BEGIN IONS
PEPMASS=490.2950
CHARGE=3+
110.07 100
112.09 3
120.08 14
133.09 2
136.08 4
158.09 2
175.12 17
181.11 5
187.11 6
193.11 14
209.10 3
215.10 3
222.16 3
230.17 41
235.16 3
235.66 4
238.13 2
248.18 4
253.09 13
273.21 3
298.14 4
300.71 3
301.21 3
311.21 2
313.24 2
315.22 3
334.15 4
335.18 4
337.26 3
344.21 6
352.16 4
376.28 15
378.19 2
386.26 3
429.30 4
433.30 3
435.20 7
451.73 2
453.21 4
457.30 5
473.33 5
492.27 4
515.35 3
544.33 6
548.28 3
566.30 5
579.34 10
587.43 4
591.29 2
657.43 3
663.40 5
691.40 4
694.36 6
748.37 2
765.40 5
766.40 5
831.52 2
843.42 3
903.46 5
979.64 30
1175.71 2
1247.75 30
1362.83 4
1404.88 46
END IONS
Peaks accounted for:
imm(R-NH3)	112.09
imm(F)	120.08
y1-NH3	158.09
y1	175.12
cleaved tag	230.17
b1	344.21
a2	429.30
b2	457.30
y2-NH3	515.35
b3	544.33
a4	663.40
b4	691.40
Peptide: [+229.1629]-NISFM[+15.9949]VK[+229.1629]R, strong
Monoisotopic mass: 1467.8638 Da; Mass error: -0.4 ppm; Matched intensity: 21%; Cleavages seen: 5 of 7; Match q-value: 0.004; Protein match: Disintegrin and metalloproteinase domain-containing protein 10 (ADAM10, O14672); Species: Homo sapiens; Neutral mass: 1467.863 Da

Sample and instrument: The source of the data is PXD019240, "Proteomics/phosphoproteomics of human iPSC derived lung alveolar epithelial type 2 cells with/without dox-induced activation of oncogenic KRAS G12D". This one is from Homo sapiens. Protease for the digest: trypsin. The mass spectrometer was Q Exactive HF-X. Where isotope peaks gave a fragment's charge, it was converted to its singly charged m/z.